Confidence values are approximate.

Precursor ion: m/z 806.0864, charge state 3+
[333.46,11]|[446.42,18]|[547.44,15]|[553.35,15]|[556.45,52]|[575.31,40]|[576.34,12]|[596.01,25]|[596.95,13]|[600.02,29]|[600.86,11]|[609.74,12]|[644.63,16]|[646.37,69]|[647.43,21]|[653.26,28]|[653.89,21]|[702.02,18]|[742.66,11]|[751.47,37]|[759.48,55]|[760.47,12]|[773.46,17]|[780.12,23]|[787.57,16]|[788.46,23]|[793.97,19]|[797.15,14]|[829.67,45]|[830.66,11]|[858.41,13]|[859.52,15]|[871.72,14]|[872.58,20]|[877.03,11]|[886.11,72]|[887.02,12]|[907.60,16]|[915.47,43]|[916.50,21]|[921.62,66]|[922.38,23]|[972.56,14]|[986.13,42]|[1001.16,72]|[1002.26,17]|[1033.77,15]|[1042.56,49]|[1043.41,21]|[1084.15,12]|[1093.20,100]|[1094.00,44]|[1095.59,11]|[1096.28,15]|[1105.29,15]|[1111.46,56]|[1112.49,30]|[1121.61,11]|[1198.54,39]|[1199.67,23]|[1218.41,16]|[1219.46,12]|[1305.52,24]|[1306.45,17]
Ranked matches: {"VHGWSYLM(+15.99)DISPVGVLAELTGR": "secure"}
Modifications: oxidation on M8
Elemental formula: C109H170N28O32S
Calculated mass: 2415.2257 Da
Error: +4.8 ppm
Bonds covered: 14 of 21
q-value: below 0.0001
Precursor neutral mass: 2415.237 Da
Residues the ladder does not order: V1-L7, M8-D9
Annotation: y4 446.42; b9^2 553.35; y11^2 556.45; y5 575.31; y5+i 576.34; y12^2 600.02; b10^2 609.74; y6 646.37; y6+i 647.43; b11^2 653.26; b12^2 702.02; b13^2 751.47; y7 759.48; y7+i 760.47; b14^2 780.12; y15^2 787.57; b15^2 829.67; y8 858.41; b16-H2O^2 877.03; b16^2 886.11; y9 915.47; y9+i 916.50; b17^2 921.62; b18^2 986.13; b19^2 1042.56; b20-H2O^2 1084.15; b20^2 1093.20; b9 1105.29; y11 1111.46; y11+i 1112.49; b21^2 1121.61; y12 1198.54; y12+i 1199.67; b10 1218.41; b10+i 1219.46; b11 1305.52; b11+i 1306.45

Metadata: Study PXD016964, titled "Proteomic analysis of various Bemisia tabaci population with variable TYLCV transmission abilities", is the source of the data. The sample derives from Bemisia tabaci. Recorded for this sample: material: whole adult insects; medium: cotton seedlings. Digestion enzyme: trypsin. Which instrument? LTQ Orbitrap Velos. Low-resolution MS/MS; allow 0.5 m/z on fragment masses.